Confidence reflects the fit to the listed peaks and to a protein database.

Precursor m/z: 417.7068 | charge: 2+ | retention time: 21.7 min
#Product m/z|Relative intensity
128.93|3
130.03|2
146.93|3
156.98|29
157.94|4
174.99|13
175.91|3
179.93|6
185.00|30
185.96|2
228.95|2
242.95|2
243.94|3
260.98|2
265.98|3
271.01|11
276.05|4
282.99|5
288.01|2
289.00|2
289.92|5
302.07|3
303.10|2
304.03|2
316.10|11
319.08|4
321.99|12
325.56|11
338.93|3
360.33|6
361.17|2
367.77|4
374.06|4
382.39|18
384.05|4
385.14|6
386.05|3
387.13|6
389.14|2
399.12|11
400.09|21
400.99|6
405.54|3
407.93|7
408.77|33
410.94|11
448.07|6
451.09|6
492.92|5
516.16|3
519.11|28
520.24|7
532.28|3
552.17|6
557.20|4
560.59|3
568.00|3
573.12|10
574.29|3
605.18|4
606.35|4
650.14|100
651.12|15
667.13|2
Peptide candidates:
* ALMAEGDK: 0.99
Precursor error: +4.5 ppm
Share of listed intensity explained: 59%
Bonds covered: 7 of 7
Precursor neutral mass: 833.399 Da
Order not fixed by the main ion series: none
Annotation:
m/z 146.93: y_1
m/z 319.08: y_3
m/z 448.07: y_4
m/z 519.11: y_5
m/z 650.14: y_6
m/z 325.56: y_6++
m/z 382.39: y_7++
m/z 185.00: b_2
m/z 316.10: b_3
m/z 387.13: b_4
m/z 516.16: b_5
m/z 573.12: b_6
m/z 302.07: y_3-NH3
m/z 156.98: a_2
m/z 288.01: a_3
m/z 408.77: parent-H2O++
m/z 520.24: y_5 isotope
m/z 574.29: b_6 isotope
m/z 651.12: y_6 isotope

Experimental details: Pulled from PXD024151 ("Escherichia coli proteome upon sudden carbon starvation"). Species: Escherichia coli. For digestion, trypsin was used. Note that the data were acquired on LTQ Orbitrap Elite with CID fragmentation. Fragment m/z values are accurate only to about 0.5.